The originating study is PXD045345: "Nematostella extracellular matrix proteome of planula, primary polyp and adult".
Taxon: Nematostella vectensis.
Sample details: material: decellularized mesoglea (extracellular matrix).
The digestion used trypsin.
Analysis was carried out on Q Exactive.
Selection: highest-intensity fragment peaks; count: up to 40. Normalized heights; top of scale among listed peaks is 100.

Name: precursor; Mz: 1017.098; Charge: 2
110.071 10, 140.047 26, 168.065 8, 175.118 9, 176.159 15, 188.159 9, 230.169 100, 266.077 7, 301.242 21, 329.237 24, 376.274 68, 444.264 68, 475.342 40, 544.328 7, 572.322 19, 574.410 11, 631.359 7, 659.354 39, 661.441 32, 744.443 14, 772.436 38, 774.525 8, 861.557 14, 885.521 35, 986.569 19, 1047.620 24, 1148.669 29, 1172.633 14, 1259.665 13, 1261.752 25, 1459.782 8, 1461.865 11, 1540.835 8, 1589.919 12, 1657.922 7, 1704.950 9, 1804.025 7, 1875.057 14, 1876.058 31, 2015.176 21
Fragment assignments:
376.274,y1+
475.342,y2+
574.410,y3+
661.441,y4+
774.525,y5+
861.557,y6+
1047.620,y8+
1148.669,y9+
1261.752,y10+
1461.865,y12+
1589.919,y13+
1704.950,y14+
329.237,b1+
444.264,b2+
572.322,b3+
659.354,b4+
772.436,b5+
885.521,b6+
986.569,b7+
1172.633,b9+
1259.665,b10+
1459.782,b12+
1657.922,b14+
1540.835,b13-H2O+
301.242,a1+
544.328,a3+
631.359,a4+
744.443,a5+
230.169,whole tag
Peptide call: [TMT6plex]-VDQSILTGESISVVK[TMT6plex] (99%)
Modifications: a TMT 6/10/11-plex tag on the N-terminus and a TMT 6/10/11-plex tag on K15 | Calculated mass: 2032.1822 Da | Intensity explained: 82% | Bond coverage: 13 of 14 | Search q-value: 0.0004 | Protein match: Calcium-transporting ATPase (NEMVEDRAFT_v1g160437, A7RM93) | Taxon: Nematostella vectensis | Neutral mass: 2032.181 Da | Stretches of unproven order: G8-E9